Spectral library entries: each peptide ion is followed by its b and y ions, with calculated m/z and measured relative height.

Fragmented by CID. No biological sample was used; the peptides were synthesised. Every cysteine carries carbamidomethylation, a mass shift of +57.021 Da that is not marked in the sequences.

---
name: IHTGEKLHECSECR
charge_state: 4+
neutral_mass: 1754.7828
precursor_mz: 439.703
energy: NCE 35
mzs: [175.1190, 205.1133, 251.1503, 306.1715, 333.6821, 335.1496, 349.1857, 352.1979, 356.1311, 402.5292, 406.8500, 409.2194, 420.6524, 431.5399, 449.8642, 458.7536, 464.1922, 468.8713, 474.5541, 489.1818, 523.2749, 527.8976, 538.2620, 545.7239, 548.2402, 551.2242, 603.2902, 609.7714, 646.8062, 666.3569, 702.8033, 711.2549, 753.3272, 840.2975]
intensities: [20, 10, 140, 10, 20, 240, 70, 20, 30, 120, 100, 390, 120, 310, 100, 50, 100, 90, 30, 40, 30, 50, 40, 100, 999, 180, 30, 40, 30, 60, 50, 40, 30, 20]
annotation: ["y1", "b4(2+)", "b2", "b8(3+)", "b6(2+)", "y2", "b9(3+)", "b3", "y5(2+)", "b10(3+)", "y9(3+)", "b4", "y6(2+)", "b11(3+)", "y10(3+)", "b8(2+)", "y3", "y11(3+)", "b12(3+)", "y7(2+)", "b9(2+)", "b13(3+)", "b5", "y8(2+)", "y13(3+)", "y4", "b10(2+)", "y9(2+)", "b11(2+)", "b6", "y11(2+)", "y5", "y12(2+)", "y6"]

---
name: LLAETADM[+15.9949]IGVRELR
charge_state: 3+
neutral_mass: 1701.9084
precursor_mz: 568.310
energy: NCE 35
mzs: [227.1754, 288.2030, 298.2125, 365.2219, 427.2551, 495.2817, 528.3028, 552.7952, 588.3137, 638.8375, 703.3588, 729.4366, 738.8774, 795.4194]
intensities: [80, 10, 20, 20, 20, 20, 10, 50, 100, 90, 100, 50, 999, 60]
annotation: ["b2", "y2", "b3", "y6(2+)", "b4", "y8(2+)", "b5", "y9(2+)", "y10(2+)", "y11(2+)", "y12(2+)", "y6", "y13(2+)", "y14(2+)"]

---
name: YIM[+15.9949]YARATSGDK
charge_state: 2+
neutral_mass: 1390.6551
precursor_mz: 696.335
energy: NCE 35
mzs: [262.1397, 277.1547, 319.1612, 403.2118, 406.1932, 407.6995, 424.1901, 484.7434, 507.2409, 537.2579, 558.2611, 578.2780, 587.2534, 614.8032, 658.2905, 734.3792, 805.4163, 814.3916, 885.4287, 968.4796, 986.4764, 1073.5084, 1115.5150, 1130.5299, 1228.5990, 1245.5569]
intensities: [50, 130, 90, 20, 270, 100, 290, 220, 170, 40, 999, 270, 90, 529, 60, 180, 370, 200, 210, 569, 310, 200, 320, 110, 70, 689]
annotation: ["y2", "b2", "y3", "y8(2+)", "y4", "b6(2+)", "b3", "y9(2+)", "y5", "b9(2+)", "y10(2+)", "y6", "b4", "y11(2+)", "b5", "y7", "y8", "b6", "b7", "y9", "b8", "b9", "y10", "b10", "y11", "b11"]

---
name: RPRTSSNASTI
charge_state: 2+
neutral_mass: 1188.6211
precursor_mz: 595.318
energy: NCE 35
mzs: [233.1496, 254.1611, 400.2121, 410.2623, 435.7307, 479.2467, 517.2673, 529.7705, 936.4745, 1033.5272]
intensities: [100, 266, 166, 67, 100, 233, 100, 999, 300, 200]
annotation: ["y2", "b2", "b7(2+)", "b3", "b8(2+)", "b9(2+)", "y10(2+)", "b10(2+)", "y9", "y10"]

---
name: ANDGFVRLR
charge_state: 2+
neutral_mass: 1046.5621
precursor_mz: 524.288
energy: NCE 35
mzs: [175.1190, 288.2030, 301.1143, 374.2348, 431.7483, 444.3041, 488.7698, 505.2041, 543.3726, 690.4410, 760.3737, 873.4577]
intensities: [50, 30, 10, 999, 30, 10, 40, 40, 10, 20, 20, 40]
annotation: ["y1", "y2", "b3", "y6(2+)", "y7(2+)", "y3", "y8(2+)", "b5", "y4", "y5", "b7", "b8"]